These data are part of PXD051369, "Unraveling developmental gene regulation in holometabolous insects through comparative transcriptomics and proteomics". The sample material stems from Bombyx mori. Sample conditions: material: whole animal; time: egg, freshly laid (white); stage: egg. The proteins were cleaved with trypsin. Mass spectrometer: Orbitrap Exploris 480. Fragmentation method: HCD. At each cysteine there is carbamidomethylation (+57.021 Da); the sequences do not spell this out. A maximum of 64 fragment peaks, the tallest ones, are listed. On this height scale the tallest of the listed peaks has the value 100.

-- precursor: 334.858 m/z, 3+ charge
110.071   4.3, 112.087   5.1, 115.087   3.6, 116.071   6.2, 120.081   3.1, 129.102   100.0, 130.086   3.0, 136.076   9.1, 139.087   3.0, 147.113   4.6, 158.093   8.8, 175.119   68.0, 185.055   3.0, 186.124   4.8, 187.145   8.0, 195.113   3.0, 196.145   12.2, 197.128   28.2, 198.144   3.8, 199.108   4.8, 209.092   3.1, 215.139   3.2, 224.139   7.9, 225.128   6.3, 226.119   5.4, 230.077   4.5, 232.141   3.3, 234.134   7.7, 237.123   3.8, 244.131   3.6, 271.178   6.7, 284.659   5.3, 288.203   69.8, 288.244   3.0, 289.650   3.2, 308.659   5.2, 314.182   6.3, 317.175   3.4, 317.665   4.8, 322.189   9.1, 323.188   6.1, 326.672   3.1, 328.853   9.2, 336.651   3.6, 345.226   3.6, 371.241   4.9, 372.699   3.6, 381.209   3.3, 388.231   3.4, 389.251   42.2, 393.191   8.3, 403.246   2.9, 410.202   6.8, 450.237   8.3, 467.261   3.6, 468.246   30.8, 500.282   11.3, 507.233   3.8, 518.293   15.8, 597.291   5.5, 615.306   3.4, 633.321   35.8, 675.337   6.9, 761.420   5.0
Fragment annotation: 288.203 [y2]; 175.119 [y1]; 389.251 [y3]; 633.321 [y5]; 468.246 [b4-NH3]; 197.128 [int. TI-H2O]; 518.293 [y4]; 500.282 [y4-H2O]; 328.853 [p-H2O^3]; 158.093 [y1-NH3]; 187.145 [int. TI-CO]; 224.139 [b2-H2O]; 234.134 [b4-H2O^2]; 271.178 [y2-NH3]; 597.291 [b5-NH3]; 112.087 [immonium R-NH3]; 761.420 [y6]; 371.241 [y3-H2O]; 186.124 [y3-H2O^2]; 244.131 [int. KD]; 467.261 [b4-H2O]; 372.699 [y6-NH3^2]; 615.306 [y5-H2O]; 381.209 [y6^2]; 215.139 [int. TI]
Top hit: QLKDETIR
Probability: 99%
PTMs: none; Cleavages seen: 6 of 7; Organism: Bombyx mori; Precursor neutral mass: 1001.552 Da